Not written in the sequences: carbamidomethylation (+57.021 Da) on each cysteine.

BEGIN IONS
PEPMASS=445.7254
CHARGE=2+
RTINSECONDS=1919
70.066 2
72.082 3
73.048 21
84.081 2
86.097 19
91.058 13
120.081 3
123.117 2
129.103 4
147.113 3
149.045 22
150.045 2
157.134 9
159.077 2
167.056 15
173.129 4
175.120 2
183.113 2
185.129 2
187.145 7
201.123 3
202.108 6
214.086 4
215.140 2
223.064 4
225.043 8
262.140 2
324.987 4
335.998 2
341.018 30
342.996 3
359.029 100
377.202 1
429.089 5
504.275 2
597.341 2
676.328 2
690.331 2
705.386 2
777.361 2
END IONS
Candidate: LSADEIDK (very likely, 90%)
PTMs: none
Monoisotopic mass: 889.4393 Da
Backbone bonds with an ion: 4 of 7
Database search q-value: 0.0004
From protein: Molecular chaperones HSP70/HSC70, HSP70 superfamily (HSP, D7FNT3)
Taxon: Ectocarpus siliculosus
Residues the ladder does not order: A3-I6
Peak labels: immonium K-NH3 84.081, immonium L/I 86.097, y1-H2O 129.103, y1 147.113, a2 173.129, b2-H2O 183.113, b2 201.123, y2 262.140, y6 690.331, y7 777.361

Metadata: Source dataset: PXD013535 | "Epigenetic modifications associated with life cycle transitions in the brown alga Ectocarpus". Species: Ectocarpus siliculosus. Recorded for this sample: strain: Ec32; material: histones from isolated nuclei; extract: acid-extracted histones, SDS-PAGE gel band, protease digest. The protease here was trypsin. MS/MS on Q Exactive HF-X, fragmentation by HCD.